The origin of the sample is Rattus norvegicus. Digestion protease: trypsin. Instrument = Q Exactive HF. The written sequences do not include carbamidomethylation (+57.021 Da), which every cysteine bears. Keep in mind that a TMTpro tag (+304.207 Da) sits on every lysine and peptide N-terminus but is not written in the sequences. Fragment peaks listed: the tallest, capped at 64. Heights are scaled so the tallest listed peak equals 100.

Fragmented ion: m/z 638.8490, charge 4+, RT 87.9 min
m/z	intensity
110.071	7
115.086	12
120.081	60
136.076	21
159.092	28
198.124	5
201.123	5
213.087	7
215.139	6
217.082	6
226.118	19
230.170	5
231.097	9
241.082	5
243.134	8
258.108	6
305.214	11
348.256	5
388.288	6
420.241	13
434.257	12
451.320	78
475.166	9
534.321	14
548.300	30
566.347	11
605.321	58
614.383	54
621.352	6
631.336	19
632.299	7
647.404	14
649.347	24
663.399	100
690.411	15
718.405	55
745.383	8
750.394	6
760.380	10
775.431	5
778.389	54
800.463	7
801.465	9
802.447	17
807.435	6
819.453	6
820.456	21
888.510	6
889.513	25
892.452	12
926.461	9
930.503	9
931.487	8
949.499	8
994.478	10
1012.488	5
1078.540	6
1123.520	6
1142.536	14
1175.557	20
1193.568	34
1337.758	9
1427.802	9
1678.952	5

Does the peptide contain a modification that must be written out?
Negative.

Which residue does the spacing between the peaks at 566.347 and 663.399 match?
The gap equals 97.052 and corresponds to proline (P), which has a residue mass of 97.053.

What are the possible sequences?
* DQGLTEEDIVFLPQPDK [0.99]

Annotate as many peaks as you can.
* 663.399 = y3
* 451.320 = y1
* 120.081 = imm. F
* 605.321 = b3
* 718.405 = b4
* 548.300 = b2
* 226.118 = int(PQ)
* 690.411 = a4
* 420.241 = b1
* 566.347 = y2
* 305.214 = intact tag
* 475.166 = int(TEED)
* 231.097 = int(TE)
* 213.087 = int(PD)
* 819.453 = b5
* 888.510 = y5
* 215.139 = int(LT)
* 198.124 = int(PQ-CO)
Probable co-eluting peptide: ENTEFSELELQEWYK, charge 4, m/z 639.08; its peaks: y2 614.383, b3 649.347, b4 778.389, y3 800.463, b6 1012.488